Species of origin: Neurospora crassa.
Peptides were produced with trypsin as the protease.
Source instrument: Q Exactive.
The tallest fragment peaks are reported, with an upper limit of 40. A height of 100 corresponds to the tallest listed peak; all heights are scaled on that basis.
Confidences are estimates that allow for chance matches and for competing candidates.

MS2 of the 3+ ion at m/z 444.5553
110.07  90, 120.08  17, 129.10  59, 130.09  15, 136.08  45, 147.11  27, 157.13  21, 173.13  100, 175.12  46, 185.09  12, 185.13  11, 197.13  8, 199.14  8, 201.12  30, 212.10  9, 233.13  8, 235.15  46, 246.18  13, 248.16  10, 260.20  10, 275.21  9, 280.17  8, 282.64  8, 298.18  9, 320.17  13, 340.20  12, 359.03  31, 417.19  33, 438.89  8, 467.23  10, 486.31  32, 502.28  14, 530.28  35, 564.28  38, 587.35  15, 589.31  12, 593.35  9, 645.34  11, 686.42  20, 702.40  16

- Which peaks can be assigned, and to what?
  175.12 = y1; 467.23 = y3; 564.28 = y4; 282.64 = y4++; 417.19 = b3; 530.28 = b4; 502.28 = a4; 110.07 = immonium H; 136.08 = immonium Y

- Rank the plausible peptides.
  RMELHTPYER
Est. probability: 99%
Next best: nothing close

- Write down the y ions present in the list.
  y1, y3 and y4.

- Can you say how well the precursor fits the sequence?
  Computed m/z 444.5557, giving -0.9 ppm error.